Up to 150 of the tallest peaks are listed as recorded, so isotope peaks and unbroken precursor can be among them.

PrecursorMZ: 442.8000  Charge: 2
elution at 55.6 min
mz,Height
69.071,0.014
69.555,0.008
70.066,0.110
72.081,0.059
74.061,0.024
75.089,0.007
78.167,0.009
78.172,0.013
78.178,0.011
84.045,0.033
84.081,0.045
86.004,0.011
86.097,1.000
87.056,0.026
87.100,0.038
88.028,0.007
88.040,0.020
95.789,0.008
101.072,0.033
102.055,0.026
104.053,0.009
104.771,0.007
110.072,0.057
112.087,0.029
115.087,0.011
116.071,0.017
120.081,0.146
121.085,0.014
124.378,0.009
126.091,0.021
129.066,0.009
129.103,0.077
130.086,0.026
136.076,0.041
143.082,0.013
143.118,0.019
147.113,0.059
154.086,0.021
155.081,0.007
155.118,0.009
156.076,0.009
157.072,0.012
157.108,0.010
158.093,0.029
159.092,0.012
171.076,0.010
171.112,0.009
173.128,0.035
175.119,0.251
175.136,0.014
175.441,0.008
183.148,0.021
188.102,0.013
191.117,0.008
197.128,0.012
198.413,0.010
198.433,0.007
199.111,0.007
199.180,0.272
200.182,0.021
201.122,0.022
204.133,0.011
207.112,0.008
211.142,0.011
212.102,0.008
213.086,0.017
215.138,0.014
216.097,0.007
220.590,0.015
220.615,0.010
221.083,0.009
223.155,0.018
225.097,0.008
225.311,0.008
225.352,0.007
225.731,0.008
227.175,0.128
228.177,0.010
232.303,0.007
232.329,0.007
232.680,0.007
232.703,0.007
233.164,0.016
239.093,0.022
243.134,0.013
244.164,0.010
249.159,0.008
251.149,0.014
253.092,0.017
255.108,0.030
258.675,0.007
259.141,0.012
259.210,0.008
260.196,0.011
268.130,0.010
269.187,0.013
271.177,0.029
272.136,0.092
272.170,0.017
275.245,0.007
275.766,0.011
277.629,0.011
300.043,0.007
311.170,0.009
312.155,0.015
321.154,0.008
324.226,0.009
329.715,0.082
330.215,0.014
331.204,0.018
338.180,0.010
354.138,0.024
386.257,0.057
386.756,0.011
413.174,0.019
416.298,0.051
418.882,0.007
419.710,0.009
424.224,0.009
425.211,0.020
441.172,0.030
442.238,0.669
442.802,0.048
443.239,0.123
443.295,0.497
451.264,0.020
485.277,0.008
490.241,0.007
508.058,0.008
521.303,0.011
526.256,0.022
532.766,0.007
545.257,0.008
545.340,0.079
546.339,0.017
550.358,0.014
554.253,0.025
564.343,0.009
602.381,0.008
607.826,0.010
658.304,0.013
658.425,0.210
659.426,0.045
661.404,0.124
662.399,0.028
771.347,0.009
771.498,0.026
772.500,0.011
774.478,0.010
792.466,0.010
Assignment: LLLERLK (prob. 0.95)
Mods: none
Molecular formula: C41H77N11O10
Monoisotopic mass: 883.5855 Da
Bond coverage: 6 of 6
Measured neutral mass: 883.585 Da
Explained peaks: [(147.11, "y(1)"), (260.20, "y(2)"), (416.30, "y(3)"), (545.34, "y(4)"), (658.43, "y(5)"), (329.72, "y(5)++"), (386.26, "y(6)++"), (227.18, "b(2)"), (129.10, "y(1)-H2O"), (130.09, "y(1)-NH3"), (199.18, "a(2)"), (442.80, "prec++"), (215.14, "internal LE-CO"), (243.13, "internal LE"), (84.05, "imm E-H2O"), (84.08, "imm K-NH3"), (86.10, "imm L/I"), (102.06, "imm E"), (112.09, "imm R-NH3"), (87.10, "imm L/I isotope"), (200.18, "a(2) isotope"), (228.18, "b(2) isotope"), (330.22, "y(5)++ isotope"), (386.76, "y(6)++ isotope"), (546.34, "y(4) isotope"), (659.43, "y(5) isotope")]

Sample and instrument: Source organism: Homo sapiens. Proteins were cut into peptides with trypsin. Which instrument and fragmentation? Q Exactive HF-X and HCD.